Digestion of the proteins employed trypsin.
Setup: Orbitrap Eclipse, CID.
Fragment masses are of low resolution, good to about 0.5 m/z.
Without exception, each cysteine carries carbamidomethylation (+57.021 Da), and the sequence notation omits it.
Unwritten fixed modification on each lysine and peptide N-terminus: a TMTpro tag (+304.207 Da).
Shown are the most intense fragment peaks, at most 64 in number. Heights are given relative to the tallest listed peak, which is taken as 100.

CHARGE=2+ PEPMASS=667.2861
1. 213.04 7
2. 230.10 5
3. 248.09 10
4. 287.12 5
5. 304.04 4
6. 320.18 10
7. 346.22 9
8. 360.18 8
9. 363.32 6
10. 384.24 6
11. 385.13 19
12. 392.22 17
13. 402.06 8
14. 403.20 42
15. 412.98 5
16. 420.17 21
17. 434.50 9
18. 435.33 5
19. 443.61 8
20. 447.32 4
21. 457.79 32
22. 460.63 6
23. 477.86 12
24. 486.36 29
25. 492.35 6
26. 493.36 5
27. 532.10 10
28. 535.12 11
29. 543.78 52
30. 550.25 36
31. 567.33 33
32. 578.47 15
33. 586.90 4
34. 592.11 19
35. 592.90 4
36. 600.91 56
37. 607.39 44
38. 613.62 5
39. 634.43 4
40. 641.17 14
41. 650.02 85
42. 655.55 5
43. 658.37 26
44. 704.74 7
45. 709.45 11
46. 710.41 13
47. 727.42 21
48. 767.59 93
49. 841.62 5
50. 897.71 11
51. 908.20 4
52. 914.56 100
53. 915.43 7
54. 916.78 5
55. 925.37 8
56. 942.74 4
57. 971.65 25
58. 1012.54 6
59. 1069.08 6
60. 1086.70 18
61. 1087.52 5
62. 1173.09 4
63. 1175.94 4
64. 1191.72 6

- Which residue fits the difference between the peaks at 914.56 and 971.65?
  They sit 57.09 apart, and that matches glycine (G) (residue mass 57.02).

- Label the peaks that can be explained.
  y2 +ND 248.09, y3 +D 363.32, y4 +G 420.17, y5 +F 567.33, y6 +C 727.42, b1 +S 392.22, b3 +TN 607.39, b4 +C 767.59, b5 +F 914.56, b6 +G 971.65, b7 +D 1086.70, y2-18 230.10, y3-17 346.22, y6-18 709.45, y6-17 710.41, y8-17 925.37, precursor-18^2 658.37, b5 M+1 915.43, b7 M+1 1087.52

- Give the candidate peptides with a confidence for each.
  STNCFGDND [confident]

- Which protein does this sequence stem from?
  Inorganic pyrophosphatase 2, mitochondrial (PPA2, Q9H2U2), residues 158 to 166.